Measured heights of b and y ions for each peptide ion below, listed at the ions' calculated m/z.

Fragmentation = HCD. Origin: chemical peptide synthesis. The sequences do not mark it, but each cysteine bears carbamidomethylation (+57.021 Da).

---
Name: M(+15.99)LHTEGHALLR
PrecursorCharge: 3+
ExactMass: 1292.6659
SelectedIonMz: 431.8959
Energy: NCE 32
mass_to_charge: [175.119,261.127,288.203,305.195,333.706,343.152,398.186,398.227,401.287,411.682,447.200,448.751,472.324,499.233,503.742,517.281,573.823,609.383,628.276,666.405,685.297,795.447,896.495]
abundance: [34,8,17,18,18,10,16,2,45,12,3,27,100,1,1,38,2,5,2,18,11,16,21]
ion: ["y1","b2","y2","y5++","y6++","b6++","b3","y7++","y3","b7++","b8++","y8++","y4","b4","b9++","y9++","y10++","y5","b5","y6","b6","y7","y8"]

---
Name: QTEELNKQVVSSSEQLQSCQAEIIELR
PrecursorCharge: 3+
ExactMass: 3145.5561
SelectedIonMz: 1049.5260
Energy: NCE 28
mass_to_charge: [175.119,230.114,288.203,359.156,417.246,486.243,488.199,530.330,585.312,601.283,609.811,643.414,673.840,715.326,772.456,780.381,843.421,843.493,844.410,900.952,971.552,989.481,1008.498,1070.548,1131.583,1152.579,1169.616,1216.626,1218.615,1256.648,1273.648,1309.124,1330.190,1346.673,1430.712,1459.757,1509.756,1559.755,1587.816,1687.813]
abundance: [24,6,27,3,56,2,6,50,3,5,2,27,4,4,31,9,5,30,14,10,23,4,4,28,39,19,29,4,100,5,4,3,3,66,3,26,3,6,6,5]
ion: ["y1","b2","y2","b3","y3","b8++","b4","y4","b10++","b5","y10++","y5","y11++","b6","y6","b14++","b7","y7","b15++","b16++","y8","y17++","b18++","b9","y9","y20++","b10","y21++","y10","b11","y22++","b23++","y23++","y11","b13","y12","y26++","b14","y13","b15"]

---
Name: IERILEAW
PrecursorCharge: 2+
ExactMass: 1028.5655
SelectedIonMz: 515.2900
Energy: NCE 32
mass_to_charge: [205.097,243.134,276.134,377.727,399.235,413.245,512.319,625.403,754.446,787.446,825.483,916.489]
abundance: [80,5,26,3,11,1,10,19,100,9,65,8]
ion: ["y1","b2","y2","b6++","b3","b7++","b4","b5","b6","y6","b7","y7"]

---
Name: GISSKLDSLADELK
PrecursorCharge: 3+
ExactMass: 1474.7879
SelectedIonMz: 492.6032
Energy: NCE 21
mass_to_charge: [147.113,171.113,258.145,260.197,288.155,344.697,388.213,389.239,394.711,451.253,473.272,504.266,566.316,575.304,609.832,653.348,688.388,701.383,775.420,788.415,890.447,901.499,1003.531]
abundance: [1,8,1,1,1,1,1,1,1,1,1,3,2,10,4,100,1,1,2,4,2,1,2]
ion: ["y1","b2","b3","y2","y5++","y6++","y7++","y3","b8++","b9++","b5","y4","y10++","y5","y11++","y12++","y6","b7","y7","b8","y8","b9","y9"]

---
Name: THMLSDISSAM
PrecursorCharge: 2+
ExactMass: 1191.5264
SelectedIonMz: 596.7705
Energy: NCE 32
mass_to_charge: [150.058,221.095,239.114,370.154,483.238,685.297,798.381,954.427]
abundance: [73,24,21,33,17,100,28,15]
ion: ["y1","y2","b2","b3","b4","b6","b7","y9"]

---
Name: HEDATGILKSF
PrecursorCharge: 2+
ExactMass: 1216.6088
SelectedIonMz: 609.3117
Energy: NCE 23
mass_to_charge: [166.086,253.118,267.109,381.213,382.136,419.209,453.173,483.256,494.297,526.772,554.221,611.242,664.403,724.326,765.451,836.488,837.410,951.515,965.505,1080.557]
abundance: [11,19,24,26,9,3,4,12,12,76,5,6,4,52,7,9,100,28,19,15]
ion: ["y1","y2","b2","y3","b3","b8++","b4","b9++","y4","b10++","b5","b6","y6","b7","y7","y8","b8","y9","b9","y10"]

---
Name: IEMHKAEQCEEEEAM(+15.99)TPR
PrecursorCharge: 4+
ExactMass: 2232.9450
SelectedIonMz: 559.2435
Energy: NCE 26
mass_to_charge: [136.589,175.119,187.113,243.134,260.631,272.172,296.150,320.168,360.671,373.219,374.174,376.504,419.518,420.208,425.192,462.532,484.237,505.547,511.233,520.255,548.561,564.252,572.240,591.292,620.933,621.252,628.774,639.328,654.934,664.613,693.295,707.628,710.365,720.334,757.816,822.337,839.408,849.377,857.856,931.374,967.467,978.420,1127.497,1256.540,1385.582]
abundance: [3,6,2,18,12,34,29,1,3,70,1,1,6,2,1,7,5,6,4,96,3,15,9,64,2,3,40,4,3,1,81,2,2,28,100,99,4,16,33,2,4,2,1,2,2]
ion: ["y2++","y1","y3++","b2","y4++","y2","y5++","b5++","y6++","y3","b3","b9+++","b10+++","b7++","y7++","b11+++","b8++","b12+++","b4","y4","b13+++","b9++","b14+++","y5","y15+++","b15+++","b10++","b5","b16+++","y16+++","b11++","y17+++","b6","y6","b12++","b13++","b7","y7","b14++","b15++","b8","y8","b9","b10","b11"]

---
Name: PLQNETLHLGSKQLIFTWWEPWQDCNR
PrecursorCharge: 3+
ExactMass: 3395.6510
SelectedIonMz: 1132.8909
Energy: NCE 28
mass_to_charge: [175.119,211.144,289.162,339.203,449.193,453.246,488.209,564.219,582.288,659.859,683.336,692.278,723.889,780.431,796.420,836.973,878.357,910.507,933.479,961.031,975.410,1046.563,1054.070,1103.584,1104.453,1147.110,1190.616,1211.631,1232.597,1290.532,1301.126,1318.711,1446.770,1476.611,1559.854,1577.659,1672.938,1724.727]
abundance: [5,10,2,15,18,4,8,7,9,4,4,8,14,19,4,10,6,7,11,7,100,13,6,4,33,5,5,5,2,38,2,2,3,18,4,16,3,11]
ion: ["y1","b2","y2","b3","y3","b4","y7++","y4","b5","b12++","b6","y5","b13++","b14++","b7","b15++","y6","b16++","b8","b17++","y7","b9","b18++","b10","y8","b19++","b11","b20++","y19++","y9","y20++","b12","b13","y10","b14","y11","b15","y12"]

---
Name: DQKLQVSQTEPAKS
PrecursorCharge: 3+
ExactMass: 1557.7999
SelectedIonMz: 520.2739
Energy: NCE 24
mass_to_charge: [106.050,201.621,234.145,244.093,305.182,307.169,316.666,356.703,372.188,380.695,400.219,402.235,424.211,464.248,473.746,485.272,514.772,531.277,579.293,594.317,613.330,632.325,658.364,663.338,712.399,727.386,760.384,799.431,847.416,927.489,946.484,1157.580]
abundance: [7,5,14,27,4,19,9,31,9,17,28,100,23,17,7,14,17,31,15,6,48,89,63,5,46,4,46,11,41,8,6,3]
ion: ["y1","y4++","y2","b2","y3","b5++","y6++","b6++","b3","y7++","b7++","y4","y8++","b8++","y9++","b4","b9++","y5","b10++","y11++","b5","y6","y12++","b12++","b6","b13++","y7","b7","y8","b8","y9","b10"]

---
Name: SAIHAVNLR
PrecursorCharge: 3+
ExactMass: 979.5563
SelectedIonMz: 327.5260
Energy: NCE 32
mass_to_charge: [159.076,175.119,205.113,240.632,288.203,290.166,355.209,402.246,409.219,411.751,447.269,480.257,501.314,572.352,579.325,709.410,822.494]
abundance: [7,18,2,1,9,3,74,20,5,3,1,3,37,100,1,20,1]
ion: ["b2","y1","b4++","b5++","y2","b6++","y6++","y3","b4","y7++","y8++","b5","y4","y5","b6","y6","y7"]